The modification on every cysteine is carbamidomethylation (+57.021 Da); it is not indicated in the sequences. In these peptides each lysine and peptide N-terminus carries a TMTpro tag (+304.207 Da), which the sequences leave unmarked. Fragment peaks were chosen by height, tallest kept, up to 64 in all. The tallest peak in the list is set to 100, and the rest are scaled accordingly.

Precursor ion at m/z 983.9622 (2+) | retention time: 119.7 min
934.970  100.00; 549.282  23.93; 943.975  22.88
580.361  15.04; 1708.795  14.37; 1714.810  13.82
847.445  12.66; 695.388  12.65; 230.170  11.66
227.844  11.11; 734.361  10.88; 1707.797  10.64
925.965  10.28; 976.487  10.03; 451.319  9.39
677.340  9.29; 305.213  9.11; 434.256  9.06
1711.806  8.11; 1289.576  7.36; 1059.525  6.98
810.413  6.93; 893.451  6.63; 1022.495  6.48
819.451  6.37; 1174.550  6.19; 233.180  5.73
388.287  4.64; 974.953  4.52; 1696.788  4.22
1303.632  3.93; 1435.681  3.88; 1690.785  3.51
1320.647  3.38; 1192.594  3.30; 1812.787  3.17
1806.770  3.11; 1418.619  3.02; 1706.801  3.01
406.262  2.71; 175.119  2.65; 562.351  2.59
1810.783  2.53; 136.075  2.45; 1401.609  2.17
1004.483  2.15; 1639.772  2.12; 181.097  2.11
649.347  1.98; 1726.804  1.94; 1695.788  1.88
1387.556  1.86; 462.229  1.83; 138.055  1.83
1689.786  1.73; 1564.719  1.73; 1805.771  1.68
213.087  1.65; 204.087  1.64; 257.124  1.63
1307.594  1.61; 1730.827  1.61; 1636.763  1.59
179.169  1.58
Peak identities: 451.319 y1; 580.361 y2; 695.388 y3; 810.413 y4; 434.256 b1; 549.282 b2; 677.340 b3; 734.361 b4; 847.445 b5; 976.487 b6; 1387.556 b9; 562.351 y2-H2O; 893.451 y5-H3PO4; 1022.495 y6-H3PO4; 1192.594 y8-H3PO4; 1320.647 y9-H3PO4; 1401.609 y9-NH3; 1435.681 y10-H3PO4; 1059.525 b7-H3PO4; 1174.550 b8-H3PO4; 1289.576 b9-H3PO4; 406.262 a1; 649.347 a3; 819.451 a5; 934.970 precursor-H3PO4++; 974.953 precursor-H2O++; 305.213 tag ion
Call: EDQGIET[Phospho]DDEK (very high, 99%)
Modifications: phosphorylation on T7
Matched intensity: 63%
Protein match: Rab GTPase-activating protein 1-like, isoform 10 (RABGAP1L, B7ZAP0)
Order taken from the database: none

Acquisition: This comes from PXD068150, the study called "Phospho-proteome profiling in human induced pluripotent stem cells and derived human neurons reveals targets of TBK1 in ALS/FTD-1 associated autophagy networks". Species: Homo sapiens. Recorded for this sample: method: TMTpro 18-plex, Orbitrap HCD MS2. Digestion was done with trypsin. Peptides were fragmented with HCD.